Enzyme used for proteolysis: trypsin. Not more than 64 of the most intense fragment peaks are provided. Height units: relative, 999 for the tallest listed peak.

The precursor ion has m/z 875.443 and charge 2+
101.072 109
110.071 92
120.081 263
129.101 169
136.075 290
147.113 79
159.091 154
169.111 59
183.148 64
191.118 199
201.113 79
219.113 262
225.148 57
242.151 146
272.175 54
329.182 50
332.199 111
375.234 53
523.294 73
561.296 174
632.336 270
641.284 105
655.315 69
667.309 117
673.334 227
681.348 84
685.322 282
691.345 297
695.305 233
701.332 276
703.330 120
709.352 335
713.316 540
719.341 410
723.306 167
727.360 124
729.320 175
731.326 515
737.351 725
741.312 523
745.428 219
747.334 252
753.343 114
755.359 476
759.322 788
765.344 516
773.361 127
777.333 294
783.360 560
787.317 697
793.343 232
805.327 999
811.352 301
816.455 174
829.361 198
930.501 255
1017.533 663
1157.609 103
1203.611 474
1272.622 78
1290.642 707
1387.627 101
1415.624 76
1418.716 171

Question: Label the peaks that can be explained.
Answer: 375.234 y3 +LSR; 561.296 y5 +GE; 632.336 y6 +A; 745.428 y7 +L; 816.455 y8 +A; 930.501 y9 +N; 1017.533 y10 +S; 1203.611 y11 +W; 1290.642 y12 +S; 1418.716 y13 +Q; 219.113 b2 +AF; 332.199 b3 +L; 1272.622 y12-H2O; 191.118 a2; 242.151 LAG internal; 329.182 LQS internal; 101.072 Q immonium; 120.081 F immonium; 159.091 W immonium

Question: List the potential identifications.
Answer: AFLQSWSNALAGELSR - 0.90

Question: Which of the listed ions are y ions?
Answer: y3, y5, y6, y7, y8, y9, y10, y11, y12 and y13.

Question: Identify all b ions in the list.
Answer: b2 and b3.